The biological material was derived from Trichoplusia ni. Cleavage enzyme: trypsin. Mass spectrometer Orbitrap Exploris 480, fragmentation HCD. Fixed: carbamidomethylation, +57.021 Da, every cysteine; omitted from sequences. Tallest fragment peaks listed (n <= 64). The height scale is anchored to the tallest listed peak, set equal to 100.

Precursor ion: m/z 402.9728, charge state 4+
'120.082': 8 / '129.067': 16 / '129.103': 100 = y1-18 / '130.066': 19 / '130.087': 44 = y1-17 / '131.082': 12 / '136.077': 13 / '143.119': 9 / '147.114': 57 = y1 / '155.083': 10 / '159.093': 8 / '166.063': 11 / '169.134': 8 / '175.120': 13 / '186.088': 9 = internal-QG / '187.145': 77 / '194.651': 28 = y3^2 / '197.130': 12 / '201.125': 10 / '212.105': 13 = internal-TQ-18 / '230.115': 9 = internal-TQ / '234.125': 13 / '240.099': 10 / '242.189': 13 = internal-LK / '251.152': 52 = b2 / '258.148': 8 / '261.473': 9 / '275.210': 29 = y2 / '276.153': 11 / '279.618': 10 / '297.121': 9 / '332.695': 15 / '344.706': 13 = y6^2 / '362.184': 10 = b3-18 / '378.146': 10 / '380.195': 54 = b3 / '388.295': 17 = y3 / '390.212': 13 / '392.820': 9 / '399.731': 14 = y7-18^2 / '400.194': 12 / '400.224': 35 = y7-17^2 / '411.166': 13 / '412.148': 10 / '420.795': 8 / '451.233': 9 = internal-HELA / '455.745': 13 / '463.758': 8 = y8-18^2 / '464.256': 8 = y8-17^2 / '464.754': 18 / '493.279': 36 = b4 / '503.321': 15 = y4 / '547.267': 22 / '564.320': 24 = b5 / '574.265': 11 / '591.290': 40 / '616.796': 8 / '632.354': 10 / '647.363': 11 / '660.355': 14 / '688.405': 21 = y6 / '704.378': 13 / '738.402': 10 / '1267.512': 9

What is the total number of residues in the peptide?
The peptide has 14 residues.

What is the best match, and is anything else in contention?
{"LHELATQQGQDLKK": "very high"}

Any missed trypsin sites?
1; cleavage was missed after K13.